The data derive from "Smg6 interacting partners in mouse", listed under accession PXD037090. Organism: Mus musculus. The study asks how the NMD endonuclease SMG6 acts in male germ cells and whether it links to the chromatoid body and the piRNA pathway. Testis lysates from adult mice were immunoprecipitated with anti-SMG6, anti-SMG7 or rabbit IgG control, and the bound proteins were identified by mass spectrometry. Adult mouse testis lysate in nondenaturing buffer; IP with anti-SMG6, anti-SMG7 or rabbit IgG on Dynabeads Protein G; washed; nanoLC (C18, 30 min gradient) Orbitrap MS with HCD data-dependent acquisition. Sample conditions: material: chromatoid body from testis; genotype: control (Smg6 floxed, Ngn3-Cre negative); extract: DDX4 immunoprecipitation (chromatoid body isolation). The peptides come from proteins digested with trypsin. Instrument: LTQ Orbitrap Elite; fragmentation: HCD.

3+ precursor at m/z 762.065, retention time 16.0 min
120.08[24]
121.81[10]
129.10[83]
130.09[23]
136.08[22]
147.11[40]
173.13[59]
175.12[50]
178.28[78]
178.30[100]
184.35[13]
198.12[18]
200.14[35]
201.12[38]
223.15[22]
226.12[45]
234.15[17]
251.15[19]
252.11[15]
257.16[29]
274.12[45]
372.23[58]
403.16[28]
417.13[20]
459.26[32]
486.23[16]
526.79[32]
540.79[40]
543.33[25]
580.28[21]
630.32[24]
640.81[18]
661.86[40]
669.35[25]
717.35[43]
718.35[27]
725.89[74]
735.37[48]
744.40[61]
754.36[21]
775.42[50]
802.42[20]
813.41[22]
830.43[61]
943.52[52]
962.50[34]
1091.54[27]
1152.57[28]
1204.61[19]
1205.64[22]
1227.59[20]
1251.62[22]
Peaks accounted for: 147.11 y1 +K, 372.23 y3 +PQ, 459.26 y4 +S, 735.37 y6 +FE, 962.50 y8 +QV, 1091.54 y9 +E, 1204.61 y10 +L, 201.12 b2 +TV, 580.28 b5 +NHQ, 717.35 b6 +H, 830.43 b7 +I, 943.52 b8 +I, 540.79 b9(2+) +H, 661.86 b11(2+) +LE, 725.89 b12(2+) +Q, 775.42 b13(2+) +V, 129.10 y1-18, 130.09 y1-17, 257.16 y2-18, 718.35 y6-17, 813.41 b7-17, 173.13 a2, 198.12 int PQ-28, 226.12 int PQ, 251.15 int HI, 252.11 int NH, 120.08 imm. F
Candidate: TVNHQHIIHLEQVFESPQK
ID confidence: near certain
Runners-up: none
Mods: none
Bonds covered: 13 of 18
Protein: Serine/threonine-protein kinase 33 (Stk33, Q924X7)
Residues: 164-182
Protein's organism: Mus musculus
Order not fixed by the main ion series: T1-V2, N3-Q5, F14-E15, P17-Q18